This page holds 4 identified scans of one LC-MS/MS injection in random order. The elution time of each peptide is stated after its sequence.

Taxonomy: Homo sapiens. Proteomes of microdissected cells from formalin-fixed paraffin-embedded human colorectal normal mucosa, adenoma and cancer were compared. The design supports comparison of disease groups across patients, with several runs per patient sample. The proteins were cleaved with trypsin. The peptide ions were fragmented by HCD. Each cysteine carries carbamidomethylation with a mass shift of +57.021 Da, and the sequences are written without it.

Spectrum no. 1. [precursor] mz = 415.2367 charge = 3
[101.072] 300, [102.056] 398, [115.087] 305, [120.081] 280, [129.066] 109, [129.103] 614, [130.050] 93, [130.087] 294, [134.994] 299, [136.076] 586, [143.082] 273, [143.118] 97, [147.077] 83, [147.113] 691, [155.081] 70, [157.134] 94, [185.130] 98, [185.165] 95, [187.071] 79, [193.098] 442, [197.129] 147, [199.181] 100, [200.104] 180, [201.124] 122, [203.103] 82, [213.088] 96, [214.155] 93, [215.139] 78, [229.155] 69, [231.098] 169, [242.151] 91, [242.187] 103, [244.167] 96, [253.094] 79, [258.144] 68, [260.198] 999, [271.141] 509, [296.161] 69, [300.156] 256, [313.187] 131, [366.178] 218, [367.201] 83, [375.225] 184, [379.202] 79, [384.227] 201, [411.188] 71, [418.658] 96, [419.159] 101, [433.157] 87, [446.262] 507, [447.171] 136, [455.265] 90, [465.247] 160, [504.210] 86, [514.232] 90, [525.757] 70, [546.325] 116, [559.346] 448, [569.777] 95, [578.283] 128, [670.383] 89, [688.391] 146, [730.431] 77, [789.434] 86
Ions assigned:
101.072 immonium Q
102.056 immonium E
115.087 a2
129.103 y1-H2O
130.087 y1-NH3
143.082 b2
147.113 y1
242.187 y2-H2O
260.198 y2
271.141 b3
300.156 internal IAD
313.187 internal AQL
367.201 b4-NH3
375.225 y3
384.227 b4
446.262 y4
455.265 b5
559.346 y5
670.383 y6-H2O
688.391 y6
789.434 y7
Proposed peptides:
1. AAQLATEIADIK (confidence 99%)
Retention time: 116.3 min

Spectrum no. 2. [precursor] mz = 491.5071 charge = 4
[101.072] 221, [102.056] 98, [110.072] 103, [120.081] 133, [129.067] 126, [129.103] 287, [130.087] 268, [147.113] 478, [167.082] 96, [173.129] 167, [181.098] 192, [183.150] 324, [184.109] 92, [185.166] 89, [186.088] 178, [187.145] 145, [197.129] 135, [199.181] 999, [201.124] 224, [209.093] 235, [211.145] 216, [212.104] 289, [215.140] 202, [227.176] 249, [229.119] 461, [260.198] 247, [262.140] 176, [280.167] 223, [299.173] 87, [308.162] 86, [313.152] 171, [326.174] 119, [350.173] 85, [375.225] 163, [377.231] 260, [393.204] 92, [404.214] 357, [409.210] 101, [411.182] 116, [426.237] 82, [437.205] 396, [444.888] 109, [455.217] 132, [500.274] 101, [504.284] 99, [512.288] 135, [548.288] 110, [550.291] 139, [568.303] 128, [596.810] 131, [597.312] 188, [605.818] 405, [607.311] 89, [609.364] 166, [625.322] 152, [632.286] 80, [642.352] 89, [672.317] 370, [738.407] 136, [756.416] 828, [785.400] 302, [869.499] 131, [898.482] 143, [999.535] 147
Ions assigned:
101.072 immonium Q
102.056 a1
110.072 immonium H
129.103 y1-H2O
130.087 y1-NH3
147.113 y1
184.109 internal PN-CO
186.088 internal GQ
187.145 internal TL-CO
197.129 internal PV
199.181 internal LI-CO
201.124 internal VE-CO
209.093 b2-H2O
212.104 internal PN
215.140 internal TL
227.176 internal LI
229.119 internal VE
262.140 y2
299.173 internal LGQ
308.162 b3-H2O
313.152 internal PNT
326.174 b3
375.225 y3
393.204 y6++
404.214 y10+++
411.182 internal ICH
426.237 internal PNTL
437.205 b4-H2O
455.217 b4
500.274 y8++
512.288 y4
548.288 y9-H2O++
550.291 b5-H2O
568.303 b5
596.810 y10-H2O++
597.312 y10-NH3++
605.818 y10++
607.311 b6-H2O
625.322 b6
672.317 y5
785.400 y6
898.482 y7
999.535 y8
Proposed peptides:
1. EPVELGQPNTLICHIDK (confidence 99%)
Retention time: 134.7 min

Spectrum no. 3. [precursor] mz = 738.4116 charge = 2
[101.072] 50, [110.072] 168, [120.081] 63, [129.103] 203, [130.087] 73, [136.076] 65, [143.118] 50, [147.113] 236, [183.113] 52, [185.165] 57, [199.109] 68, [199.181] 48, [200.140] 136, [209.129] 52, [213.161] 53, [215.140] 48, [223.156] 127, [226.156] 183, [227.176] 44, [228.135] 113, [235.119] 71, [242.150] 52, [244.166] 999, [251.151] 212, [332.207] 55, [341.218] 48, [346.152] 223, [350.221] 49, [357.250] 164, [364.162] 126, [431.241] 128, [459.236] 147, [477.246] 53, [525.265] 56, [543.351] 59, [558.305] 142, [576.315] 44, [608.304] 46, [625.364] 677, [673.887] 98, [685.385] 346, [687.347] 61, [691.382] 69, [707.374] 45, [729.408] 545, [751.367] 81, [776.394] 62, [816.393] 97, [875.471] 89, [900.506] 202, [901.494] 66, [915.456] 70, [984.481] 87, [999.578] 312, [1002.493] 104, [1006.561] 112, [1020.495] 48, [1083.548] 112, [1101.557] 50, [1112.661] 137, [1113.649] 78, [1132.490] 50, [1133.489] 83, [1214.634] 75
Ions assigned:
110.072 immonium H
129.103 y1-H2O
130.087 y1-NH3
147.113 y1
185.165 internal LV-CO
199.109 a2
213.161 internal LV
223.156 internal HL-CO
226.156 y2-H2O
235.119 internal PH
244.166 y2
251.151 internal HL
346.152 b3-H2O
350.221 internal HLV
357.250 y3
364.162 b3
459.236 b4-H2O
477.246 b4
543.351 y5
558.305 b5-H2O
576.315 b5
625.364 y11++
673.887 y12++
687.347 b6-H2O
729.408 parent-H2O++
816.393 b7-H2O
900.506 y8
915.456 b8-H2O
999.578 y9
1002.493 b9-H2O
1020.495 b9
1101.557 b10-H2O
1112.661 y10
1214.634 b11-H2O
Proposed peptides:
1. EPHLVEEVSVLPK (confidence 99%)
Retention time: 126.0 min

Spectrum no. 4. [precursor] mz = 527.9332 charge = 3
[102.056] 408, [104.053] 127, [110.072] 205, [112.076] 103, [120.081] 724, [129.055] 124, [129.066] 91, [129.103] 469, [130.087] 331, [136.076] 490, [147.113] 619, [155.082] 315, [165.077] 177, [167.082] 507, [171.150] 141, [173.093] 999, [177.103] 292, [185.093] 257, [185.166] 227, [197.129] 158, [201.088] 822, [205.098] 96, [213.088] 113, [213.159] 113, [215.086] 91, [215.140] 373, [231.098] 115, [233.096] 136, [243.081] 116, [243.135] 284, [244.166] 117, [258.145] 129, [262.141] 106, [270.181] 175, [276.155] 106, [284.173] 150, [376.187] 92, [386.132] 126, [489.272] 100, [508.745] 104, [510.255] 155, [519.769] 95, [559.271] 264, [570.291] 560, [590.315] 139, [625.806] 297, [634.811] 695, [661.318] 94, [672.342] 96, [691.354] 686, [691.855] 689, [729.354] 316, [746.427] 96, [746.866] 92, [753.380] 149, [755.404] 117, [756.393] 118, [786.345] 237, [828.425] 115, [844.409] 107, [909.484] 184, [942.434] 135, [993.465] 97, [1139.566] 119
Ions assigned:
102.056 immonium E
129.103 y1-H2O
130.087 y1-NH3
136.076 immonium Y
147.113 y1
173.093 a2
201.088 b2
213.088 internal ET-H2O
215.140 internal EI-CO
231.098 internal ET
243.135 internal EI
258.145 y2-H2O
276.155 y2
519.769 y8++
570.291 y9++
625.806 y10-H2O++
634.811 y10++
691.354 y11++
691.855 y11++ isotope
746.427 y6
746.866 y12-H2O++
909.484 y7
1139.566 y9
Proposed peptides:
1. AEIETEYSRNLEK (confidence 99%)
Retention time: 71.2 min